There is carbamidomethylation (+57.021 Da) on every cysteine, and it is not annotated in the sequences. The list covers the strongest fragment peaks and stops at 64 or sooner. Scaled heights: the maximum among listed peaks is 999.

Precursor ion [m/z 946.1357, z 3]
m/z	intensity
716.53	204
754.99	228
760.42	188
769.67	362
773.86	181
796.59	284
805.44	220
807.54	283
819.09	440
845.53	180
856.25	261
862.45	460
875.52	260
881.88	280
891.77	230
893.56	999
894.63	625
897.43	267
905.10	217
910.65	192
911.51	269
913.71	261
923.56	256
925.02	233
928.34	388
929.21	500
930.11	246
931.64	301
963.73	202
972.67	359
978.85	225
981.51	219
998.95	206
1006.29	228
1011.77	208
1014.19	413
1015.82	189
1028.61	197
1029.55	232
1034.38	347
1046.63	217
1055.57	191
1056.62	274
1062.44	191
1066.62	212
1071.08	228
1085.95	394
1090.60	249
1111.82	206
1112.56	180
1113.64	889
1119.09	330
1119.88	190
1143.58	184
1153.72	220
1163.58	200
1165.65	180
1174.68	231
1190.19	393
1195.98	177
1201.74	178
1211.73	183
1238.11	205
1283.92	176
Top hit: VDATVETELASEYEVSGYPTLFLFR 0.90
Matched intensity: 32%
Annotated peaks: b14++ (769.67), y6 or y13++ (796.59), b15++ (819.09), b8 (845.53), b16++ (862.45), y7 (893.56), y7 M+1 (894.63), b18++ (972.67), b10 (1029.55), y8 (1056.62), y19++ (1111.82), y9 (1113.64), b21-H2O++ (1119.09), b22++ (1201.74)

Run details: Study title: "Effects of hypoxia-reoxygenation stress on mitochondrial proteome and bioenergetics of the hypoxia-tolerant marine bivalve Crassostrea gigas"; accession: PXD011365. The specimen is from Magallana gigas. Recorded for this sample: material: gill mitochondria; extract: phosphoprotein-enriched mitochondrial proteins. The peptides come from proteins digested with trypsin. Fragment masses are of low resolution, good to about 0.5 m/z.